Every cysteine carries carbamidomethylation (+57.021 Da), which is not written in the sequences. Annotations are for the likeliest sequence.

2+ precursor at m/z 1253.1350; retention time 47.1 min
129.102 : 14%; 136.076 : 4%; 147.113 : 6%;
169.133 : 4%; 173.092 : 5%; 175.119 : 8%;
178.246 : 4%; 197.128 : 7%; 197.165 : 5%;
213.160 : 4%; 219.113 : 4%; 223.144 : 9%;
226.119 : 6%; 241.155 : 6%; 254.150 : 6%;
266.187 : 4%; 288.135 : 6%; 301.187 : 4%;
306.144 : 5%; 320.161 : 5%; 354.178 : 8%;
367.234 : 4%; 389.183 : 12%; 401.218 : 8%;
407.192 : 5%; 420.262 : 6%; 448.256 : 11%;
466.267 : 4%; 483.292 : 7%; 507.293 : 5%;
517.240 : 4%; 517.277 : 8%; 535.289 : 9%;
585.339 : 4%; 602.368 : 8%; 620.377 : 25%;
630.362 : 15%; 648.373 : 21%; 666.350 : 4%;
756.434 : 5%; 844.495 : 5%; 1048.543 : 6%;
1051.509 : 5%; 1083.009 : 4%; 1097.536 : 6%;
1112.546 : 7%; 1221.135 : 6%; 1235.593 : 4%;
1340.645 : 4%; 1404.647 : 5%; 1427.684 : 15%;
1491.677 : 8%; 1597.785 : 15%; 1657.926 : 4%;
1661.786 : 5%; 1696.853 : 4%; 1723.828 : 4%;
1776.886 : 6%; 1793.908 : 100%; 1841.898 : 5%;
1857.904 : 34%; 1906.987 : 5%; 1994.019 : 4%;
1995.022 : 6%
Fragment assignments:
175.119 → y1 +R
1112.546 → y9
1404.647 → y11 +YE
1491.677 → y12 +S
1661.786 → y14 +GI
1857.904 → y16 +PV
301.187 → b3 +KTA
448.256 → b4 +F
535.289 → b5 +S
648.373 → b6 +I
844.495 → b8 +PV
756.434 → y7-CH4SO
1048.543 → y9-CH4SO
1340.645 → y11-CH4SO
1427.684 → y12-CH4SO
1597.785 → y14-CH4SO
1696.853 → y15-CH4SO
1793.908 → y16-CH4SO
1906.987 → y17-CH4SO
1994.019 → y18-CH4SO
517.277 → b5-H2O
630.362 → b6-H2O
420.262 → a4
507.293 → a5
620.377 → a6
1221.135 → precursor-CH4SO^2
254.150 → PVG internal
288.135 → AFS-H2O internal
306.144 → AFS internal
320.161 → TAF internal
367.234 → IPVG internal
407.192 → TAFS internal
136.076 → imm(Y)
1995.022 → y18-CH4SO isotope
Sequence: KTAFSIPVGISYEYENVM[Oxidation]LTAR
Estimated confidence: probable
Modified residues: oxidation on M18
Theoretical neutral mass: 2504.2621 Da
Mass error: -2.7 ppm
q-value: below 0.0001
Source protein: PorT family protein (CUB97_08035, A0A2D3M5N9)
Position in protein: 177-198
Taxon: Prevotella intermedia
Neutral mass: 2504.255 Da
Stretches of unproven order: K1-A3, P7-V8, G9-I10, Y12-E13, Y14-A21

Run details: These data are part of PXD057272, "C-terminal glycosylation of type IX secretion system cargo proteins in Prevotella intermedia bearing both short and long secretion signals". This sample is of Prevotella intermedia ATCC 25611 = DSM 20706 origin. Recorded for this sample: strain: ATCC 25611; medium: brain-heart infusion and tryptic soy broth with hemin, vitamin K and cysteine; time: 24 h growth. The proteins underwent trypsin digestion. Analysis was carried out on Orbitrap Fusion Lumos.